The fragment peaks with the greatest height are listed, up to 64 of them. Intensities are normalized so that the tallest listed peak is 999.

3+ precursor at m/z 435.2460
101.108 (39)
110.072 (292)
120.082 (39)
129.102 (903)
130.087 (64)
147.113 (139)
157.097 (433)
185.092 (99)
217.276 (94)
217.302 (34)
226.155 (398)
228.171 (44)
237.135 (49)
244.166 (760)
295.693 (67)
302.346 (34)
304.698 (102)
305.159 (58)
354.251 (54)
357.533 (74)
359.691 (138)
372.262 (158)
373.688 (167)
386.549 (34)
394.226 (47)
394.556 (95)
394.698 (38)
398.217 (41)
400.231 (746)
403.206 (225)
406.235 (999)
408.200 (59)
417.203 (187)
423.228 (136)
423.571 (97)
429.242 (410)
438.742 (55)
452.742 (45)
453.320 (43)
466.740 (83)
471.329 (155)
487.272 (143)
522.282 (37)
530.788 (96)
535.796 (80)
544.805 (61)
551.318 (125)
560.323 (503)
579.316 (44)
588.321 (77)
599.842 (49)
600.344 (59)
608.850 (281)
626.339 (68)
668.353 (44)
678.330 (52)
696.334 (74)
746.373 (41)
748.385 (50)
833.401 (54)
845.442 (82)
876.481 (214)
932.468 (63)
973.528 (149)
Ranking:
  SPGRPNSHVKPK 99%
Mods: none
Error: +0.4 ppm
Explained intensity: 68%
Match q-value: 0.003
Source protein: LSU ribosomal protein L18E (QR46_4298, A0A132NNS1)
Protein positions: 153-164
Protein's organism: Giardia duodenalis
Specificity: one end was not made by the enzyme
Order not fixed by the main ion series: G3-R4, P5-N6
Identified fragments: 406.235 y11+++ | 129.102 y1-H2O+ | 244.166 y2+ | 560.323 y10++ | 157.097 a2+ | 429.242 precursor-H2O+++ | 226.155 y2-H2O+ | 110.072 imm(H) | 608.850 y11++ | 417.203 b8++ | 372.262 y3+ | 471.329 y4+ | 147.113 y1+ | 551.318 y10-H2O++ | 304.698 y5++ | 185.092 b2+ | 530.788 b10++ | 466.740 b9++ | 130.087 y1-NH3+ | 932.468 b9+ | 408.200 b8-H2O++ | 600.344 y11-H2O++ 13C | 305.159 b6++ | 833.401 b8+ | 354.251 y3-H2O+ | 678.330 b7-H2O+ | 599.842 y11-H2O++ | 237.135 int(HV) | 228.171 int(VK) | 579.316 b11++ | 453.320 y4-H2O+ | 398.217 b4+ | 101.108 imm(K) | 522.282 int(PGRPN)

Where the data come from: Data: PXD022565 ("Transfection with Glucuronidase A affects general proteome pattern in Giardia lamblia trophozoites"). Biological source: Giardia duodenalis assemblage B. The sample: strain: WBC6; material: trophozoites; genotype: wild type (untransfected); medium: modified TYI-S-33. The digestion used trypsin. Peptides were fragmented with HCD and the spectra were recorded on Q Exactive HF.